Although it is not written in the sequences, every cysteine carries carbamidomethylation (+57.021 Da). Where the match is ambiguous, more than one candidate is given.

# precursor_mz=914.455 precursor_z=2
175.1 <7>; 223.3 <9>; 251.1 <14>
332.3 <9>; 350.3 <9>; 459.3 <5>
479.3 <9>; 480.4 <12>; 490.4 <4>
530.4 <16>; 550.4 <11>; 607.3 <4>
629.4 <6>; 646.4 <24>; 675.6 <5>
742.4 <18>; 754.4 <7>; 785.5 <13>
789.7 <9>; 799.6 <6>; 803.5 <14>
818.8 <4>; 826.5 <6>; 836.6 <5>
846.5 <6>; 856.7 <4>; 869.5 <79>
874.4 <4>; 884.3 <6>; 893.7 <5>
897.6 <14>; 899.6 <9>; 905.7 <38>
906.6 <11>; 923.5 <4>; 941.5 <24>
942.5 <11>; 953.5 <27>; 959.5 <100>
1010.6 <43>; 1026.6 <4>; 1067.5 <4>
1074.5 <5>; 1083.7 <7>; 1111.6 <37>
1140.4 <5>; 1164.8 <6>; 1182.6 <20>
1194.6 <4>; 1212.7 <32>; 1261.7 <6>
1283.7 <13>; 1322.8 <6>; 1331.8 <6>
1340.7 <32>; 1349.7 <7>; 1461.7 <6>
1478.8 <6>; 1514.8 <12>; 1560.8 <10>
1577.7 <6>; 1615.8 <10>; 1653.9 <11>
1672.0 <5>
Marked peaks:
175.1: y1
646.4: y5
959.5: y8
480.4: y8++
1074.5: y9
1349.7: y12
675.6: y12++
1478.8: y13
1577.7: y14
789.7: y14++
251.1: b2
350.3: b3
479.3: b4
550.4: b5
607.3: b6
754.4: b7
869.5: b8
1067.5: b10
1182.6: b11
1653.9: b15
629.4: y5-NH3
941.5: y8-H2O
1261.7: y11-NH3
1331.8: y12-H2O
1461.7: y13-NH3
1560.8: y14-NH3
332.3: b3-H2O
223.3: a2
905.7: prec-H2O++
First choice: HLVEAGFDPTDSEVRR - 0.99
Bonds covered: 10 of 15
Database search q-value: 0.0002
Precursor neutral mass: 1826.895 Da
Order not shown by the fragments: H1-L2, P9-T10, S12-R15

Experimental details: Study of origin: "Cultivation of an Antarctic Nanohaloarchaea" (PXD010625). The sample: run type: fraction series; organism: Candidatus Nanohaloarchaeum antarcticus with Halorubrum lacusprofundi (enrichment co-culture); material: cells (whole cell protein extract); extract: SDS-PAGE gel slice, in-gel trypsin digest; fraction: gel slice 52-95 kDa. The proteins were cleaved with trypsin. Spectra from Orbitrap Fusion Lumos. Expect fragment mass errors of up to 0.5 m/z.